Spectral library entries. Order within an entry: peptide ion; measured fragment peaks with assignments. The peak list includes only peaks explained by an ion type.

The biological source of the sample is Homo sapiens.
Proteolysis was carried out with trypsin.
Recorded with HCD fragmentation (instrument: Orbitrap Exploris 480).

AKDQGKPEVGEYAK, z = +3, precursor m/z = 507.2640
129.103 -> 100 = y1-18
130.087 -> 10 = y1-17
136.076 -> 11 = immonium Y
147.113 -> 13 = y1
183.113 -> 3 = b2-17
186.124 -> 12 = internal GK
187.072 -> 1 = internal GE
199.108 -> 3 = internal PE-28
200.140 -> 9 = b2
218.151 -> 5 = y2
227.103 -> 5 = internal PE
244.093 -> 6 = internal DQ
297.157 -> 2 = b3-18
301.115 -> 3 = internal DQG
315.168 -> 2 = b3
326.173 -> 2 = internal PEV
381.215 -> 5 = y3
421.172 -> 1 = internal GEYA
446.725 -> 10 = y8^2+
483.585 -> 7 = y13^3+
510.773 -> 2 = y9^2+
512.234 -> 3 = internal PEVGE
539.282 -> 2 = y10^2+
567.278 -> 9 = y5
570.290 -> 3 = b11^2+
594.309 -> 4 = y11-18^2+
594.806 -> 4 = y11-17^2+
603.316 -> 3 = y11^2+
628.343 -> 4 = b6
651.819 -> 1 = b12^2+
652.316 -> 2 = y12-17^2+
660.826 -> 15 = y12^2+
666.347 -> 10 = y6
675.302 -> 2 = internal PEVGEY
724.873 -> 1 = y13^2+
795.391 -> 5 = y7
874.436 -> 1 = y8-18
892.443 -> 36 = y8
1077.559 -> 5 = y10
1139.571 -> 2 = b11
Certainty: confident

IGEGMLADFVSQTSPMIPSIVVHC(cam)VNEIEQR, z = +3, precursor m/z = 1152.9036
175.119 -> 7 = y1
216.098 -> 5 = internal SQ
229.101 -> 10 = internal PM
244.093 -> 7 = internal NE
280.166 -> 5 = internal IPS-18
298.176 -> 6 = internal IPS
300.156 -> 6 = b3
302.153 -> 6 = internal GML
303.178 -> 12 = y2
342.185 -> 7 = internal PMI
375.133 -> 7 = internal GEGM
397.245 -> 7 = internal PSIV
432.220 -> 4 = y3
460.223 -> 6 = a5
470.207 -> 5 = b5-18
488.217 -> 12 = b5
545.303 -> 5 = y4
573.306 -> 8 = a6
592.777 -> 6 = y9^2+
601.301 -> 6 = b6
672.340 -> 5 = b7
787.366 -> 11 = b8
788.385 -> 11 = y6
840.430 -> 48 = y14^2+
887.458 -> 8 = y7
896.974 -> 6 = y15^2+
897.474 -> 8 = y15^2+ M+1
916.425 -> 4 = b9-18
934.434 -> 7 = b9
1011.019 -> 27 = y17^2+
1033.500 -> 9 = b10
1047.488 -> 23 = y8
1054.535 -> 11 = y18^2+
1055.036 -> 16 = y18^2+ M+1
1105.059 -> 11 = y19^2+
1160.574 -> 5 = y20-17^2+
1169.084 -> 4 = y20^2+
1184.547 -> 39 = y9
1212.604 -> 25 = y21^2+
1262.136 -> 9 = y22^2+
1262.641 -> 15 = y22^2+ M+1
1283.615 -> 23 = y10
1335.674 -> 9 = y23^2+
1382.684 -> 21 = y11
1393.190 -> 8 = y24^2+
1393.687 -> 20 = y24^2+ M+1
1418.659 -> 5 = b14-18
1419.672 -> 5 = b14-18 M+1
1428.706 -> 11 = y25^2+
1582.801 -> 6 = y13
1662.825 -> 5 = y14-17
1679.852 -> 100 = y14
1792.928 -> 5 = y15
2021.029 -> 10 = y17
Certainty: confident

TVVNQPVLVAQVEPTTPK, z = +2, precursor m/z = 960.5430
129.103 -> 6 = y1-18
173.129 -> 19 = a2
197.129 -> 5 = internal PV
201.124 -> 28 = b2
214.119 -> 9 = internal VN
243.110 -> 12 = internal NQ
244.166 -> 10 = y2
300.192 -> 13 = b3
310.213 -> 6 = internal PVL
342.178 -> 12 = internal VNQ
409.281 -> 5 = internal PVLV
414.235 -> 10 = b4
524.281 -> 4 = b5-18
525.266 -> 4 = b5-17
542.294 -> 13 = b5
543.316 -> 21 = y5
608.378 -> 4 = internal PVLVAQ
672.359 -> 10 = y6
689.901 -> 5 = y13^2+
744.925 -> 5 = y14-18^2+
771.422 -> 5 = y7
899.483 -> 8 = y8
970.522 -> 31 = y9
1069.592 -> 21 = y10
1182.673 -> 17 = y11
1281.743 -> 9 = y12
1378.796 -> 100 = y13
1489.819 -> 4 = y14-17
1506.859 -> 4 = y14
1620.897 -> 7 = y15
Certainty: confident

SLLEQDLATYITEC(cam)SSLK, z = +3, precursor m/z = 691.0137
129.102 -> 5 = y1-18
130.086 -> 4 = y1-17
133.043 -> 3 = immonium C(cam)
136.076 -> 92 = immonium Y
147.113 -> 10 = y1
173.129 -> 55 = a2
201.124 -> 30 = b2
203.103 -> 3 = internal TE-28
215.139 -> 6 = internal IT
231.098 -> 4 = internal TE
237.124 -> 11 = internal TY-28
240.098 -> 4 = internal EQ-18
243.134 -> 7 = internal LE
244.093 -> 6 = internal QD
258.109 -> 3 = internal EQ
260.197 -> 4 = y2
265.118 -> 5 = internal TY
314.208 -> 7 = b3
347.229 -> 7 = y3
355.125 -> 5 = internal EQD-18
357.177 -> 3 = internal QDL
371.193 -> 3 = internal LEQ
373.136 -> 4 = internal EQD
434.261 -> 9 = y4
443.250 -> 4 = b4
486.220 -> 8 = internal LEQD
571.308 -> 4 = b5
594.291 -> 22 = y5
668.325 -> 5 = b6-18
686.335 -> 11 = b6
705.322 -> 4 = y6-18
723.334 -> 27 = y6
781.413 -> 4 = b7-18
799.420 -> 8 = b7
806.373 -> 4 = y7-18
824.381 -> 100 = y7
852.449 -> 3 = b8-18
870.458 -> 5 = b8
919.455 -> 3 = y8-18
937.466 -> 45 = y8
953.495 -> 13 = b9-18
971.503 -> 5 = b9
1100.530 -> 17 = y9
1116.557 -> 4 = b10-18
1201.577 -> 13 = y10
1254.604 -> 6 = y11-18
1272.614 -> 6 = y11
Certainty: confident